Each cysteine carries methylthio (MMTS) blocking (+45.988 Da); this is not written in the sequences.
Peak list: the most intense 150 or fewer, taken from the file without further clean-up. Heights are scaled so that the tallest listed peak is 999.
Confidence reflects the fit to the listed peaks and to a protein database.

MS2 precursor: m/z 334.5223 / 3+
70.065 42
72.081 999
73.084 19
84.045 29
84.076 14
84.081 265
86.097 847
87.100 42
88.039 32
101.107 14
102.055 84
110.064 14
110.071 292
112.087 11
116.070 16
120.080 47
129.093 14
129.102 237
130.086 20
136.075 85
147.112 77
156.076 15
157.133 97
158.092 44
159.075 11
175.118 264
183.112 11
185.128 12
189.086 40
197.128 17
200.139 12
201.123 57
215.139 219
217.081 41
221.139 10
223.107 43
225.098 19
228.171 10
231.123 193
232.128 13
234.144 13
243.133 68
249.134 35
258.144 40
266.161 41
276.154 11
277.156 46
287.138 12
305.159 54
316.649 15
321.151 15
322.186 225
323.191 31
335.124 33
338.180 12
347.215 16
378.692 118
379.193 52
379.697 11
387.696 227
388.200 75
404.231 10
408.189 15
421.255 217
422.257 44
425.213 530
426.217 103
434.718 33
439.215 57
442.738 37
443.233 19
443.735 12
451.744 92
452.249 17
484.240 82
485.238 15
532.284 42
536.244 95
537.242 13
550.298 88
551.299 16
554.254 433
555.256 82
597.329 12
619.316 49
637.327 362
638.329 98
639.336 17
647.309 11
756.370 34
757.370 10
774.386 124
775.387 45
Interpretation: VKHSEVFR
Posterior probability: 0.99
Lower-ranked matches: none close
Mods: none
Formula: C45H72N14O12
Theoretical neutral mass: 1000.5454 Da
Bond coverage: 7 of 7
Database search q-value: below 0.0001
From protein: Vacuolar transporter chaperone complex subunit 4 (VTC4, P47075)
Measured neutral mass: 1000.545 Da
Residues the ladder does not order: none
Labelled peaks:
* 72.081 = V immonium
* 73.084 = V immonium isotope
* 84.045 = E-H2O immonium
* 84.081 = K-NH3 immonium
* 101.107 = K immonium
* 102.055 = E immonium
* 110.071 = H immonium
* 112.087 = R-NH3 immonium
* 120.080 = F immonium
* 158.092 = y1-NH3
* 175.118 = y1
* 189.086 = internal SE-CO
* 217.081 = internal SE
* 225.098 = internal HS
* 228.171 = b2
* 266.161 = internal KH
* 305.159 = y2-NH3
* 322.186 = y2
* 323.191 = y2 isotope
* 347.215 = b3-H2O
* 378.692 = y6-H2O++
* 379.193 = y6-H2O++ isotope
* 379.697 = y6-H2O++ 2nd isotope
* 387.696 = y6++
* 388.200 = y6++ isotope
* 404.231 = y3-NH3
* 421.255 = y3
* 422.257 = y3 isotope
* 442.738 = y7-H2O++
* 443.233 = y7-NH3++
* 443.735 = y7-NH3++ isotope
* 451.744 = y7++
* 452.249 = y7++ isotope
* 532.284 = y4-H2O
* 550.298 = y4
* 551.299 = y4 isotope
* 619.316 = y5-H2O
* 637.327 = y5
* 638.329 = y5 isotope
* 639.336 = y5 2nd isotope
* 756.370 = y6-H2O
* 757.370 = y6-H2O isotope
* 774.386 = y6
* 775.387 = y6 isotope

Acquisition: Sample from Saccharomyces cerevisiae. Sample details: material: whole cell lysate, affinity pulldown eluate; medium: YPD; time: mid-exponential phase. Protease: trypsin. MS/MS acquired on Q Exactive.